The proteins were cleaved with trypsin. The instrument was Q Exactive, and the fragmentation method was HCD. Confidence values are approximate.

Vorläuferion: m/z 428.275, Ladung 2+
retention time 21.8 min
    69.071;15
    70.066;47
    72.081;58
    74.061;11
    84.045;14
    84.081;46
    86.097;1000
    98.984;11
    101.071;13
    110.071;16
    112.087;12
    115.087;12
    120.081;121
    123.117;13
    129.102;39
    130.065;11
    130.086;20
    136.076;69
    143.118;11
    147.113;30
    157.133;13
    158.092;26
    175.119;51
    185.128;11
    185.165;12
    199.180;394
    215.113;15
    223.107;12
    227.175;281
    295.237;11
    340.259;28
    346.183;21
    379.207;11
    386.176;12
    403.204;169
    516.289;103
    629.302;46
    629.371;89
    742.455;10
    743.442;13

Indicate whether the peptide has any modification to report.
Modifications to report: none.

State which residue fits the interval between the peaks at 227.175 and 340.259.
The distance between the peaks is 113.084, which fits the residue mass of leucine or isoleucine (L/I), 113.084.

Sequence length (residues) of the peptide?
A total of 9 residues.

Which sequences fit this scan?
ILLLGGGGR (near certain, 99%)

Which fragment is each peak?
L/I immonium = 86.097, a2+ = 199.180, b2+ = 227.175, y5+ = 403.204, y6+ = 516.289, y7+ = 629.371, y1+ = 175.119, b3+ = 340.259, y1-NH3+ = 158.092, y4+ = 346.183, y2-NH3+ = 215.113, R-NH3 immonium = 112.087, y5-NH3+ = 386.176, y8+ = 742.455

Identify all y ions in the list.
y1, y4, y5, y6, y7 and y8.

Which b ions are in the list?
b2 and b3.

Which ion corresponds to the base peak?
At m/z 86.097 the ion is L/I immonium, which denotes the immonium ion of leucine or isoleucine.